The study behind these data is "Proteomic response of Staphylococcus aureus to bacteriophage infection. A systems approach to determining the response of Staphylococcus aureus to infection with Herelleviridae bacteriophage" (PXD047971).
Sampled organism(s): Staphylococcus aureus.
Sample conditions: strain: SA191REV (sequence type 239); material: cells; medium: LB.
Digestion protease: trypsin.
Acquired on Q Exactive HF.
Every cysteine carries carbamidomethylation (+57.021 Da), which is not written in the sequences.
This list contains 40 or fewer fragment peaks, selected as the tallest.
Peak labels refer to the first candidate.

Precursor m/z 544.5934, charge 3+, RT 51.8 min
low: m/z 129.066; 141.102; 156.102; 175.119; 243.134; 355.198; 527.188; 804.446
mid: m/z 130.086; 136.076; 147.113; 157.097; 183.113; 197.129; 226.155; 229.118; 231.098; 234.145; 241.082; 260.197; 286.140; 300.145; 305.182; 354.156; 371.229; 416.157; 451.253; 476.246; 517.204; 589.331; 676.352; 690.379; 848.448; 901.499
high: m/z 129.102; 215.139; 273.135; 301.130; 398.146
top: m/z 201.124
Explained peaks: 129.102 is y1-H2O, 130.086 is y1-NH3, 147.113 is y1, 201.124 is a2, 229.118 is b2, 234.145 is y2, 305.182 is y3, 355.198 is int. PKE, 371.229 is int. KEI, 451.253 is y8²⁺, 676.352 is y6, 804.446 is y7, 901.499 is y8
Proposed peptides:
  DLEEEDPKEIEASK: 0.99
Mods: none; Precursor mass error: +0.6 ppm; Share of listed intensity explained: 39%; Taxon: Staphylococcus aureus; Neutral mass: 1630.758 Da; Residues the ladder does not order: D1-L2, E3-D6, E9-E11